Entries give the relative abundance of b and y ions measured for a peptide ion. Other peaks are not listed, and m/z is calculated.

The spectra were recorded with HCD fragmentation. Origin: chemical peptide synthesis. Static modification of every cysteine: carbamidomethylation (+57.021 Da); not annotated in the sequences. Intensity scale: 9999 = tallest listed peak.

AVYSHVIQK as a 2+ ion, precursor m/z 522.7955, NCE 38
147.113 | 6699 y1; 171.113 | 8197 b2; 275.171 | 4399 y2; 312.695 | 3798 y5 2+; 334.176 | 900 b3; 356.211 | 3798 y6 2+
388.255 | 8598 y3; 437.743 | 3100 y7 2+; 487.324 | 6801 y4; 558.267 | 4399 b5; 624.383 | 5497 y5; 657.336 | 7699 b6
711.415 | 8197 y6; 770.420 | 1500 b7; 874.478 | 9999 y7

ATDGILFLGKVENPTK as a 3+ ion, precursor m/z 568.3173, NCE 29
147.113 | 300 y1; 173.092 | 2199 b2; 288.119 | 200 b3; 345.140 | 400 b4; 345.213 | 700 y3; 436.745 | 300 y8 2+
458.225 | 200 b5; 459.256 | 500 y4; 493.287 | 600 y9 2+; 566.822 | 1700 y10 2+; 588.299 | 400 y5; 623.364 | 3899 y11 2+
679.906 | 700 y12 2+; 687.367 | 700 y6; 708.417 | 3798 y13 2+; 765.930 | 9999 y14 2+; 815.462 | 300 y7; 816.454 | 1700 y15 2+
872.484 | 1800 y8; 985.568 | 1000 y9; 1132.636 | 800 y10; 1245.720 | 300 y11

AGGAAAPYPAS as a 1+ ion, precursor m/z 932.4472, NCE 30
186.087 | 200 b3; 257.124 | 700 b4; 274.140 | 9999 y3; 328.162 | 2500 b5; 399.199 | 2099 b6; 437.203 | 800 y4
496.251 | 700 b7; 534.256 | 3501 y5; 605.293 | 900 y6; 659.315 | 1100 b8; 756.367 | 200 b9; 827.405 | 200 b10

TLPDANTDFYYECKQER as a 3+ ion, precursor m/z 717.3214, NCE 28
175.119 | 303 y1; 215.139 | 1969 b2; 304.162 | 151 y2; 360.677 | 303 y5 2+; 432.220 | 454 y3; 506.729 | 454 y7 2+
560.315 | 303 y4; 588.261 | 303 y8 2+; 661.795 | 757 y9 2+; 719.309 | 606 y10 2+; 720.346 | 757 y5; 769.833 | 757 y11 2+
826.854 | 1060 y12 2+; 849.388 | 757 y6; 862.373 | 3180 y13 2+; 919.886 | 3180 y14 2+; 968.413 | 9999 y15 2+; 1012.452 | 1060 y7
1175.515 | 606 y8; 1322.583 | 303 y9; 1437.610 | 303 y10

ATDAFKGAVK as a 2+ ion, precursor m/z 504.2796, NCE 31
147.113 | 4799 y1; 173.092 | 4099 b2; 246.181 | 1000 y2; 288.119 | 3200 b3; 317.218 | 300 y3; 325.205 | 400 y6 2+
359.156 | 1700 b4; 360.724 | 2300 y7 2+; 374.240 | 3701 y4; 418.237 | 5097 y8 2+; 468.761 | 8598 y9 2+; 502.335 | 3300 y5
506.225 | 700 b5; 634.320 | 200 b6; 649.403 | 4799 y6; 691.341 | 600 b7; 720.440 | 4699 y7; 762.378 | 1899 b8
835.467 | 9999 y8; 861.446 | 1300 b9; 936.515 | 900 y9

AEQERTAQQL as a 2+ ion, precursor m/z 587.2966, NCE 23
132.102 | 400 y1; 201.087 | 2199 b2; 260.160 | 3798 y2; 329.146 | 700 b3; 388.219 | 800 y3; 393.691 | 200 b7 2+
457.720 | 2800 b8 2+; 459.256 | 200 y4; 487.257 | 1899 y8 2+; 521.749 | 9999 b9 2+; 551.778 | 200 y9 2+; 560.304 | 500 y5
614.289 | 1300 b5; 715.337 | 1100 b6; 716.405 | 800 y6; 786.374 | 3798 b7; 845.448 | 1400 y7; 914.433 | 9398 b8
973.506 | 1899 y8; 1042.491 | 1000 b9

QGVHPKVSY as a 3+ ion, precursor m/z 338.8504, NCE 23
182.081 | 7099 y1; 211.611 | 500 b4 2+; 269.113 | 3401 y2; 285.156 | 200 b3; 297.168 | 9999 y5 2+; 365.698 | 4699 y6 2+
368.182 | 300 y3; 373.719 | 100 b7 2+; 415.232 | 1600 y7 2+; 417.235 | 2099 b8 2+; 422.215 | 400 b4; 443.743 | 8100 y8 2+
496.277 | 800 y4; 519.267 | 500 b5; 593.329 | 9398 y5

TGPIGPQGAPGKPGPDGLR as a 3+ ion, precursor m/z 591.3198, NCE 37
159.076 | 600 b2; 175.119 | 700 y1; 256.129 | 1899 b3; 279.156 | 400 y5 2+; 345.224 | 4099 y3; 356.193 | 2400 y7 2+
369.213 | 200 b4; 420.240 | 300 y8 2+; 426.235 | 300 b5; 448.751 | 100 y9 2+; 460.251 | 200 y4; 497.277 | 2099 y10 2+
532.796 | 400 y11 2+; 557.304 | 900 y5; 561.307 | 1000 y12 2+; 614.326 | 1800 y6; 625.336 | 400 y13 2+; 651.346 | 300 b7
656.854 | 200 b15 2+; 673.862 | 2199 y14 2+; 702.373 | 3501 y15 2+; 711.378 | 9999 y7; 758.915 | 700 y16 2+; 779.405 | 100 b9
807.442 | 200 y17 2+; 835.952 | 100 y18 2+; 839.473 | 300 y8; 896.495 | 700 y9; 993.548 | 7597 y10; 1064.585 | 500 y11
1121.606 | 1700 y12; 1249.665 | 300 y13

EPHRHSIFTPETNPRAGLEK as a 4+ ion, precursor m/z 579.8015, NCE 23
429.222 | 1999 b7 2+; 493.275 | 3999 y9 2+; 553.281 | 1999 b9 2+; 606.323 | 9999 y11 2+; 656.846 | 3999 y12 2+; 697.368 | 1999 y18 3+
730.381 | 6000 y13 2+

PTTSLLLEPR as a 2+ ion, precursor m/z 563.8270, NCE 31
175.119 | 2300 y1; 199.108 | 3701 b2; 272.172 | 6899 y2; 300.155 | 400 b3; 387.187 | 1100 b4; 401.214 | 1700 y3
500.271 | 300 b5; 514.298 | 3501 y4; 627.382 | 5800 y5; 740.466 | 3000 y6; 827.499 | 5000 y7; 928.546 | 9999 y8
1029.594 | 6801 y9

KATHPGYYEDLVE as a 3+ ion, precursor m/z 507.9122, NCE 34
148.060 | 9999 y1; 200.139 | 100 b2; 247.129 | 1800 y2; 301.187 | 100 b3; 378.195 | 400 b7 2+; 438.246 | 2199 b4
459.727 | 800 b8 2+; 524.248 | 1000 b9 2+; 581.762 | 7402 b10 2+; 592.320 | 200 b6; 638.304 | 1000 b11 2+; 755.383 | 500 b7
918.447 | 200 b8; 1047.489 | 100 b9; 1162.516 | 1300 b10

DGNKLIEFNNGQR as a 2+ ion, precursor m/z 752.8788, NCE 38
173.056 | 700 b2; 175.119 | 2099 y1; 287.099 | 1200 b3; 303.178 | 100 y2; 360.199 | 700 y3; 415.194 | 700 b4
474.242 | 700 y4; 528.278 | 2500 b5; 588.285 | 1200 y5; 641.362 | 300 b6; 735.353 | 3999 y6; 864.396 | 6801 y7
977.480 | 9999 y8; 1090.564 | 5297 y9; 1218.659 | 300 y10

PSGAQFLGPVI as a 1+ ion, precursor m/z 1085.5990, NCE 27
313.151 | 1700 b4; 328.223 | 800 y3; 385.245 | 800 y4; 441.209 | 3501 b5; 498.329 | 600 y5; 588.278 | 7099 b6
645.397 | 1400 y6; 701.362 | 9999 b7; 758.383 | 4699 b8; 773.456 | 500 y7; 855.436 | 600 b9; 954.504 | 4499 b10

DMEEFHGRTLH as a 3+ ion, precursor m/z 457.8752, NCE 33
156.077 | 9999 y1; 247.075 | 600 b2; 269.161 | 300 y2; 292.169 | 600 y5 2+; 360.699 | 2600 y6 2+; 376.117 | 100 b3
434.233 | 1800 y7 2+; 498.754 | 1200 y8 2+; 526.310 | 200 y4; 563.275 | 2800 y9 2+; 583.331 | 2300 y5; 628.796 | 200 y10 2+
720.390 | 900 y6; 867.458 | 300 y7